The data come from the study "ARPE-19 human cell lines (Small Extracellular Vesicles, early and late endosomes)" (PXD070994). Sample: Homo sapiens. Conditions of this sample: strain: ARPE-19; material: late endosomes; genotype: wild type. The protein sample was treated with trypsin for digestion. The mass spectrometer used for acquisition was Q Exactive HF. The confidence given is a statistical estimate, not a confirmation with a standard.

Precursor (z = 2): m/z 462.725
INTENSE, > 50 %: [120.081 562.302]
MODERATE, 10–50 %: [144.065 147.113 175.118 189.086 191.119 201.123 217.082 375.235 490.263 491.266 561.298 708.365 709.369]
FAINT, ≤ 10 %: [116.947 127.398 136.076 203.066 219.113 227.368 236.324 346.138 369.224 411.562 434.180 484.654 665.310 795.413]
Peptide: DTFADSLR
Chance of being right: 0.99
Chemical formula: C39H61N11O15
Explained intensity: 57%
Cleavages seen: 5 of 7
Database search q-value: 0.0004
From protein: N-acetylglucosamine-1-phosphotransferase subunits alpha/beta (GNPTAB, Q3T906)
Protein positions: 929-936
Organism: Homo sapiens
Annotation: 120.081 (imm. F) | 561.298 (y5) | 175.118 (y1) | 189.086 (a2) | 490.263 (y4) | 375.235 (y3) | 708.365 (y6) | 217.082 (b2) | 201.123 (internal-SL) | 191.119 (internal-FA-CO) | 346.138 (b3-H2O) | 219.113 (internal-FA) | 203.066 (internal-DS)